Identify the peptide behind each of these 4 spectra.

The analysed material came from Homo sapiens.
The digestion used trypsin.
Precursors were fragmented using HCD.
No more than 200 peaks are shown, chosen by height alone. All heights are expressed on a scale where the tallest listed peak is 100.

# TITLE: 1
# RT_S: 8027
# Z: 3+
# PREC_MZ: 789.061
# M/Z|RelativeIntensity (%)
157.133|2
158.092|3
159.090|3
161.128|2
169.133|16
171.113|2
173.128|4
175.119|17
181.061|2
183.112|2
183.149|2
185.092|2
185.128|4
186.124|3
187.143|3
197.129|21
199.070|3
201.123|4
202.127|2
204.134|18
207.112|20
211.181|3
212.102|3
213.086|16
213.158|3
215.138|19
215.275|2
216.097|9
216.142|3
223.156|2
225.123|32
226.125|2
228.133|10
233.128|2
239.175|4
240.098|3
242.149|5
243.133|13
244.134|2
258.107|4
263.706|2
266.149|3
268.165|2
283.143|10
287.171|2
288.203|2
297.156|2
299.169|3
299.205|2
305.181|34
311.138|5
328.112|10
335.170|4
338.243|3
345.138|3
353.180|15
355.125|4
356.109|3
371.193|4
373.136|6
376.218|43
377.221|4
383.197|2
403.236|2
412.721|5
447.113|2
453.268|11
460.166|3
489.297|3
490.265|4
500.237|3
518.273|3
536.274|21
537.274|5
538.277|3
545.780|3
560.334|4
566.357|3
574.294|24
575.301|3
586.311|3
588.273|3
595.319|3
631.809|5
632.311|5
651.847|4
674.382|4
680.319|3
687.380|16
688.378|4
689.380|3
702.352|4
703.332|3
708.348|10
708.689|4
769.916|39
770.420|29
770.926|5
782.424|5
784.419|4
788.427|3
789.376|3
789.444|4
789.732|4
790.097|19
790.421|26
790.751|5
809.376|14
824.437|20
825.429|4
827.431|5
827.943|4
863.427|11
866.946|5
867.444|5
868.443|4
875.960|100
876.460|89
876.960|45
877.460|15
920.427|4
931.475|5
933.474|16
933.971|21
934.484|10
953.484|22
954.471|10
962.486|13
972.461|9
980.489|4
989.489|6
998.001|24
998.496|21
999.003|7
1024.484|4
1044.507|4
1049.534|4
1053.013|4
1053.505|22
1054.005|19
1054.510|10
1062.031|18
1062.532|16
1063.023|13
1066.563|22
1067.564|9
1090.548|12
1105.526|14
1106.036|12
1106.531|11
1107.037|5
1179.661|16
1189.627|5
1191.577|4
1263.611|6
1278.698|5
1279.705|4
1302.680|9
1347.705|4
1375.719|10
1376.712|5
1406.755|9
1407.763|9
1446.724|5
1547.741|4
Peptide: (ac)-LSQEDPDYGIRDLFNAIATGK (99%)
Calculated mass: 2364.1598 Da; Taxon: Homo sapiens
Assignments: 157.133: AI-CO internal | 171.113: GI internal | 185.092: DP-CO internal | 185.128: AI internal | 186.124: y2-H2O+ | 204.134: y2+ | 213.086: DP internal | 215.138: a2+ | 216.097: SQ internal | 216.142: a2+ iso1 | 225.123: b2-H2O+ | 226.125: b2-H2O+ iso1 | 240.098: QE-H2O internal | 243.133: b2+ | 244.134: b2+ iso1 | 258.107: QE internal | 287.171: y3-H2O+ | 299.169: NAI internal | 305.181: y3+ | 328.112: DPD internal | 345.138: SQE internal | 353.180: b3-H2O+ | 355.125: QED-H2O internal | 371.193: b3+ | 373.136: QED internal | 376.218: y4+ | 377.221: y4+ iso1 | 460.166: SQED internal | 489.297: y5+ | 500.237: b4+ | 560.334: y6+ | 674.382: y7+ | 702.352: PDYGIR internal | 708.348: y19+++ | 769.916: y14++ | 770.420: y14++ iso1 | 770.926: y14++ iso2 | 827.431: y15++ | 866.946: y16-H2O++ | 867.444: y16-H2O++ iso1 | 875.960: y16++ | 876.460: y16++ iso1 | 876.960: y16++ iso2 | 877.460: y16++ iso3 | 933.474: y17++ | 933.971: y17++ iso1 | 989.489: y18-NH3++ | 998.001: y18++ | 998.496: y18++ iso1 | 999.003: y18++ iso2 | 1053.013: y19-H2O++ | 1053.505: y19-NH3++ | 1054.005: y19-NH3++ iso1 | 1054.510: y19-NH3++ iso2 | 1062.031: y19++ | 1062.532: y19++ iso1 | 1105.526: y20++ | 1106.036: y20++ iso1 | 1106.531: y20++ iso2 | 1107.037: y20++ iso3

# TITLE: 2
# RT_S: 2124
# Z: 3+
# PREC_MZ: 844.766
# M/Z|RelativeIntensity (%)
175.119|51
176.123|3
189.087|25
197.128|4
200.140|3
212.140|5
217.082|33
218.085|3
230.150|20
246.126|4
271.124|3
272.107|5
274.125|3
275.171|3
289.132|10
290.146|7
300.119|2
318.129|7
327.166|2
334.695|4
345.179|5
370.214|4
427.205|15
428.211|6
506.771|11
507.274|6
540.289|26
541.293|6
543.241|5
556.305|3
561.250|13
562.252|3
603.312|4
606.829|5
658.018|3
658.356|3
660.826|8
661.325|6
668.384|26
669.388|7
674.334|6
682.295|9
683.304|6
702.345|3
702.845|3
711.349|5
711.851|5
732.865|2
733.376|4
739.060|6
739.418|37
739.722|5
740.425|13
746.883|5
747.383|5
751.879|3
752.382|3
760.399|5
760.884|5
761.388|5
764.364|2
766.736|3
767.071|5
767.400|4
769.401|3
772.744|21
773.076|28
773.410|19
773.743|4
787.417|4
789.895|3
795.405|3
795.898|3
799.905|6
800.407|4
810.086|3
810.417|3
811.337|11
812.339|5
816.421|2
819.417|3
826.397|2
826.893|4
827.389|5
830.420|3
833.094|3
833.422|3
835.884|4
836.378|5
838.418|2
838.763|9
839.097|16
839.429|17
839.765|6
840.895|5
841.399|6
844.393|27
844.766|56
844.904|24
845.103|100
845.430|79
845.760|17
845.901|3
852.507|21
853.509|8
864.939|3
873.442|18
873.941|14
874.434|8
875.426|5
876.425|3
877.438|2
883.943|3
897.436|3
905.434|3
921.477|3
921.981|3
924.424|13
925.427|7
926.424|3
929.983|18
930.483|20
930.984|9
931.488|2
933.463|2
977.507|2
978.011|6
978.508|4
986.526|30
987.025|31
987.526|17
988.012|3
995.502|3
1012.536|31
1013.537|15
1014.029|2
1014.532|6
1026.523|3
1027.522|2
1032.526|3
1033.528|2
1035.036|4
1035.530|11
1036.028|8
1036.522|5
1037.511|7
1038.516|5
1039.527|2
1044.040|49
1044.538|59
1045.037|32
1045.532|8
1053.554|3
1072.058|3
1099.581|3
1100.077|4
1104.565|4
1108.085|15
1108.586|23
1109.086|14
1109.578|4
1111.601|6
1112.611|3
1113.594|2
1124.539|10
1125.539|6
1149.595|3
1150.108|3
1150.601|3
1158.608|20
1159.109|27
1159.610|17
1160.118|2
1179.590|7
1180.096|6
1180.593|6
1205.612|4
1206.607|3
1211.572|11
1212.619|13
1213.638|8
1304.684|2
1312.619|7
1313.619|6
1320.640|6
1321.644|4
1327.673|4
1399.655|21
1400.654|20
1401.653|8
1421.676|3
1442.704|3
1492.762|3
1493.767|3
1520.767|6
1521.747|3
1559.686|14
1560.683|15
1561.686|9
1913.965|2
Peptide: SETKDLLFRDDTVC(cam)LAKLHDR (99%)
Calculated mass: 2531.2802 Da; Taxon: Homo sapiens
Assignments: 175.119: y1+ | 176.123: y1+ iso1 | 189.087: a2+ | 200.140: AK internal | 212.140: TK-H2O internal | 217.082: b2+ | 218.085: b2+ iso1 | 230.150: TK internal | 290.146: y2+ | 300.119: b3-H2O+ | 318.129: b3+ | 327.166: TKD-H2O internal | 334.695: y5++ | 345.179: TKD internal | 370.214: y6++ | 427.205: y3+ | 428.211: y3+ iso1 | 506.771: y8++ | 507.274: y8++ iso1 | 540.289: y4+ | 541.293: y4+ iso1 | 543.241: b5-H2O+ | 556.305: y9++ | 561.250: b5+ | 562.252: b5+ iso1 | 603.312: b10++ | 606.829: y10++ | 660.826: b11++ | 661.325: b11++ iso1 | 668.384: y5+ | 669.388: y5+ iso1 | 674.334: b6+ | 702.345: b12-H2O++ | 702.845: b12-H2O++ iso1 | 711.349: b12++ | 711.851: b12++ iso1 | 739.060: y18+++ | 739.418: y6+ | 740.425: y6+ iso1 | 751.879: b13-H2O++ | 752.382: b13-H2O++ iso1 | 760.884: b13++ | 761.388: b13++ iso1 | 769.401: b7-H2O+ | 772.744: y19+++ | 773.076: y19+++ iso1 | 773.410: y19+++ iso2 | 773.743: y19+++ iso3 | 787.417: b7+ | 799.905: y13++ | 800.407: y13++ iso1 | 838.763: p-H2O+++ | 839.097: p-NH3+++ | 839.429: p-NH3+++ iso1 | 839.765: p-NH3+++ iso2 | 840.895: b14++ | 841.399: b14++ iso1 | 844.766: p+++ | 845.103: p+++ iso1 | 845.430: p+++ iso2 | 845.760: p+++ iso3 | 852.507: y7+ | 853.509: y7+ iso1 | 873.442: y14++ | 873.941: y14++ iso1 | 897.436: b15++ | 921.477: y15-NH3++ | 921.981: y15-NH3++ iso1 | 929.983: y15++ | 930.483: y15++ iso1 | 930.984: y15++ iso2 | 931.488: y15++ iso3 | 978.011: y16-NH3++ | 978.508: y16-NH3++ iso1 | 986.526: y16++ | 987.025: y16++ iso1 | 987.526: y16++ iso2 | 995.502: y8-NH3+ | 1012.536: y8+ | 1013.537: y8+ iso1 | 1014.532: y8+ iso2 | 1035.036: y17-H2O++ | 1035.530: y17-NH3++ | 1036.028: y17-NH3++ iso1 | 1036.522: y17-NH3++ iso2 | 1044.040: y17++ | 1044.538: y17++ iso1 | 1045.037: y17++ iso2 | 1045.532: y17++ iso3 | 1053.554: b18++ | 1099.581: y18-NH3++ | 1100.077: y18-NH3++ iso1 | 1108.085: y18++ | 1108.586: y18++ iso1 | 1109.086: y18++ iso2 | 1111.601: y9+ | 1112.611: y9+ iso1 | 1149.595: y19-H2O++ | 1158.608: y19++ | 1159.109: y19++ iso1 | 1159.610: y19++ iso2 | 1160.118: y19++ iso3 | 1179.590: b20++ | 1180.096: b20++ iso1 | 1180.593: b20++ iso2 | 1205.612: b10+ | 1206.607: b10+ iso1 | 1320.640: b11+ | 1321.644: b11+ iso1 | 1327.673: y11+ | 1442.704: y12+ | 1492.762: a13+ | 1493.767: a13+ iso1 | 1520.767: b13+

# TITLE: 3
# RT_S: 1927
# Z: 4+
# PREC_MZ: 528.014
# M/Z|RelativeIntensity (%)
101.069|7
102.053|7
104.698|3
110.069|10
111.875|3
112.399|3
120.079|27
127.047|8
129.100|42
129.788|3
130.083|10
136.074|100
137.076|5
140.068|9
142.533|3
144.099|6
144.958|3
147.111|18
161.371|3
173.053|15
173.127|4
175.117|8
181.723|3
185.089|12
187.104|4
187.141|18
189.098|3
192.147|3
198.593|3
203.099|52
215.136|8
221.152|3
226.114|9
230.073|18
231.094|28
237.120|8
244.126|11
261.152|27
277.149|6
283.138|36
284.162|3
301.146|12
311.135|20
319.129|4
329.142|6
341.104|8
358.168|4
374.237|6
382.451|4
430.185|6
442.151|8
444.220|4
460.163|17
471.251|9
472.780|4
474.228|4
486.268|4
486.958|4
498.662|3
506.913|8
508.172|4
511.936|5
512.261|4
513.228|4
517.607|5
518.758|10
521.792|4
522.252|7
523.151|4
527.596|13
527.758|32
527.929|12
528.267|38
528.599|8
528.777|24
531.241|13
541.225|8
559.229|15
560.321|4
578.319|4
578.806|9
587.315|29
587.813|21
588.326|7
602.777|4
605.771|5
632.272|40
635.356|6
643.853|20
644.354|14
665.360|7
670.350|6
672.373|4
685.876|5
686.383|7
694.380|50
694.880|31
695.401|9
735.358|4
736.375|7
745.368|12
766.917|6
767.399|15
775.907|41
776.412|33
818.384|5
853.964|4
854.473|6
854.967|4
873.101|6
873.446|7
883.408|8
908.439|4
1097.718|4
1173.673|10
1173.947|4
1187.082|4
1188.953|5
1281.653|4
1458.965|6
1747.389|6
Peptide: TEGDGVYTLNNEKQWINK (99%)
Calculated mass: 2108.0174 Da; Taxon: Homo sapiens
Assignments: 136.074: Imm-Y | 137.076: Imm-Y iso1 | 147.111: y1+ | 203.099: a2+ | 231.094: b2+ | 244.126: y2-NH3+ | 261.152: y2+ | 374.237: y3+ | 442.151: b5-H2O+ | 460.163: b5+ | 517.607: y12+++ | 531.241: a6+ | 541.225: b6-H2O+ | 559.229: b6+ | 560.321: y4+ | 587.315: y9++ | 587.813: y9++ iso1 | 643.853: y10++ | 644.354: y10++ iso1 | 694.380: y11++ | 694.880: y11++ iso1 | 767.399: y12-NH3++ | 775.907: y12++ | 776.412: y12++ iso1 | 853.964: y14++ | 854.473: y14++ iso1 | 854.967: y14++ iso2

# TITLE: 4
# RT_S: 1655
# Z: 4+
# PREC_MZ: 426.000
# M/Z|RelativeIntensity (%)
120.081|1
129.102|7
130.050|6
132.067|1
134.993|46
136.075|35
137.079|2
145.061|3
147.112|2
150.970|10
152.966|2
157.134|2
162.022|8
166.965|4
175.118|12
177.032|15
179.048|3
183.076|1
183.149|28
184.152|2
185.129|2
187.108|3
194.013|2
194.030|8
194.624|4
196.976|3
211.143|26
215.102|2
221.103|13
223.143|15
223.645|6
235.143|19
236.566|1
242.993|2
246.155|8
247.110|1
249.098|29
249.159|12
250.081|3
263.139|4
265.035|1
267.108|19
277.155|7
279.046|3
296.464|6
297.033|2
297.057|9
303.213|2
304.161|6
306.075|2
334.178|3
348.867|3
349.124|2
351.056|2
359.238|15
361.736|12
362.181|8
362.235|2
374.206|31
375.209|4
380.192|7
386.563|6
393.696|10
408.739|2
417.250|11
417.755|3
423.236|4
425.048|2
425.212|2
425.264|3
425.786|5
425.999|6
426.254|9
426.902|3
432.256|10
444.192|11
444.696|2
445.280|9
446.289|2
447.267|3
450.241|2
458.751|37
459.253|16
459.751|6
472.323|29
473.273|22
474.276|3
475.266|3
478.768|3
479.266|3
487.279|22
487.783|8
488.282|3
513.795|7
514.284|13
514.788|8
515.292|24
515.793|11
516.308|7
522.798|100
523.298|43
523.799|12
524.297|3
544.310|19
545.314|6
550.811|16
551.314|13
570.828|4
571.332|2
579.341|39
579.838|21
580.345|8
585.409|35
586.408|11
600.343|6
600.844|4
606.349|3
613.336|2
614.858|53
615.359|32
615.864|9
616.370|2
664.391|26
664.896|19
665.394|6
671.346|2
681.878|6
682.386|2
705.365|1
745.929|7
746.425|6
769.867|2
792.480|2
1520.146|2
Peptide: PLYVALAQRKEERK (99%)
Calculated mass: 1699.9733 Da
Assignments: 129.102: y1-H2O+ | 136.075: Imm-Y | 137.079: Imm-Y iso1 | 147.112: y1+ | 157.134: AL-CO internal | 183.149: a2+ | 184.152: a2+ iso1 | 185.129: AL internal | 211.143: b2+ | 235.143: YV-CO internal | 249.159: LY-CO internal | 263.139: YV internal | 277.155: LY internal | 303.213: y2+ | 334.178: YVA internal | 348.867: y8+++ | 374.206: b3+ | 375.209: b3+ iso1 | 386.563: y9+++ | 425.999: p++++ | 426.254: p++++ iso1 | 432.256: y3+ | 445.280: a4+ | 473.273: b4+ | 474.276: b4+ iso1 | 478.768: y7-NH3++ | 479.266: y7-NH3++ iso1 | 487.279: y7++ | 487.783: y7++ iso1 | 488.282: y7++ iso2 | 513.795: y8-H2O++ | 514.284: y8-NH3++ | 514.788: y8-NH3++ iso1 | 522.798: y8++ | 523.298: y8++ iso1 | 523.799: y8++ iso2 | 524.297: y8++ iso3 | 544.310: b5+ | 545.314: b5+ iso1 | 570.828: y9-NH3++ | 571.332: y9-NH3++ iso1 | 579.341: y9++ | 579.838: y9++ iso1 | 580.345: y9++ iso2 | 606.349: y10-NH3++ | 614.858: y10++ | 615.359: y10++ iso1 | 615.864: y10++ iso2 | 616.370: y10++ iso3 | 664.391: y11++ | 664.896: y11++ iso1 | 665.394: y11++ iso2 | 745.929: y12++ | 746.425: y12++ iso1